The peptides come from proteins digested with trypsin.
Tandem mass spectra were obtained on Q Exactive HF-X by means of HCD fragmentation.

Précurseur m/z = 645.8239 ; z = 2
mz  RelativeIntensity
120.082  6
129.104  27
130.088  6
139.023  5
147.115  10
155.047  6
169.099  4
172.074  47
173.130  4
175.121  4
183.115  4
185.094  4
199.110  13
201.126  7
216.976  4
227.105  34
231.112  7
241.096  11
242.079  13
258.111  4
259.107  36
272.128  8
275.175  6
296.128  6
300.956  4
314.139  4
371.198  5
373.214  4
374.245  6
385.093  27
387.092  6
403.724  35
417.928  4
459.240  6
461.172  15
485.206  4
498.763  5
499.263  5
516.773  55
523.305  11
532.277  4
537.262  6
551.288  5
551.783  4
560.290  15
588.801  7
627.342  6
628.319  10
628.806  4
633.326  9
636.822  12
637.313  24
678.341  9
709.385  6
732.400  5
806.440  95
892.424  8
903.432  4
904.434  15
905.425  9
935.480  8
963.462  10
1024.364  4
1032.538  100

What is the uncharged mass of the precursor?
1289.633 Da, from (m/z − 1.00728) × 2.

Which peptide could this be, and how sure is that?
NGSPEPWGYRK
Reliability: 99%
Alternatives: none in contention

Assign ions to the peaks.
y1-H2O = 129.104 | y1-NH3 = 130.088 | y1 = 147.115 | b2-NH3 = 155.047 | b2 = 172.074 | internal-SP = 185.094 | internal-PE-CO = 199.110 | internal-PE = 227.105 | a3 = 231.112 | b3-H2O = 241.096 | b3-NH3 = 242.079 | b3 = 259.107 | internal-SPE-H2O = 296.128 | internal-SPE = 314.139 | y6 2+ = 403.724 | y7-H2O 2+ = 459.240 | b5 = 485.206 | y8 2+ = 516.773 | y4 = 523.305 | y9-H2O 2+ = 551.288 | y9 2+ = 560.290 | y10 2+ = 588.801 | p-H2O 2+ = 636.822 | p-NH3 2+ = 637.313 | y5 = 709.385 | y6 = 806.440 | y7 = 935.480 | y8 = 1032.538

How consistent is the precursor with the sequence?
theoretical_mz=645.8149; error=+13.9 ppm.

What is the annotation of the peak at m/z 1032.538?
The peak at m/z 1032.538 comes from y8, that is, the last 8 residues (PEPWGYRK), charge 1+.

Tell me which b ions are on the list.
b2, b3 and b5.